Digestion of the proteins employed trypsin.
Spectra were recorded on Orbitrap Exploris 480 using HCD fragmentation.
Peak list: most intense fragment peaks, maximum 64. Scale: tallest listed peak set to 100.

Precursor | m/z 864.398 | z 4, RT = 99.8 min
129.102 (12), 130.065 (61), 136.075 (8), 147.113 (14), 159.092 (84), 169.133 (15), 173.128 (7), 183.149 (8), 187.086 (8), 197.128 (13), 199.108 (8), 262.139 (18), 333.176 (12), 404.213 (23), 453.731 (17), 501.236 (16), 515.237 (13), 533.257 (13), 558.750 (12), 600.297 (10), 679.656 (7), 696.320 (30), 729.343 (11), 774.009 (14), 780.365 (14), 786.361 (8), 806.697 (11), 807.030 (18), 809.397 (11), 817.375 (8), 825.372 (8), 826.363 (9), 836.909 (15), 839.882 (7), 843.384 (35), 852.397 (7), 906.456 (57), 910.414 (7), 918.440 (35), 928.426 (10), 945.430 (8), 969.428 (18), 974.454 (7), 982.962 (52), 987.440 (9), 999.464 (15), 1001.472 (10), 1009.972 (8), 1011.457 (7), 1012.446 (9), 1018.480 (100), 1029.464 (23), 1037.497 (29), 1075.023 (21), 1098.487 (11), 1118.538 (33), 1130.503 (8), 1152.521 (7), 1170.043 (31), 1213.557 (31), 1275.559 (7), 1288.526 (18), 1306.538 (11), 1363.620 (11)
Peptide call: VPTSNTEGGWSCSLAEYIRHNDMPIYEAADK
Conf.: leaning
Could also be: PVTSNTEGGWSCSLAEYIRHNDMPIYEAADK [doubtful]
The peaks leave doubt about the order of one residue pair.
Observed mass: 3453.563 Da
Explained peaks for the leading candidate: y17++ = 1018.480; immonium W = 159.092; y8 = 906.456; y16++ = 982.962; b9 = 843.384; y15++ = 918.440; y19++ = 1118.538; y21++ = 1213.557; y20++ = 1170.043; y6 = 696.320; y9 = 1037.497; y4 = 404.213; b10 = 1029.464; y18++ = 1075.023; b22+++ isotope = 807.030; y2 = 262.139; b13-H2O = 1288.526; y8++ = 453.731; a2 = 169.133; y14++ = 836.909; y13++ = 780.365; y1 = 147.113; b2 = 197.128; y5 = 533.257; y1-H2O = 129.102; y3 = 333.176; y24++ = 1363.620; y7 = 809.397; b13 = 1306.538; b7 = 729.343; b22+++ = 806.697; b11-H2O = 1098.487; b6 = 600.297; a10 = 1001.472; b10-NH3 = 1012.446; b9-NH3 = 826.363; b8 = 786.361; immonium Y = 136.075; y17-NH3++ = 1009.972; b9-H2O = 825.372; int. PT = 199.108; b10-H2O = 1011.457; y16-NH3++ = 974.454; y10 = 1152.521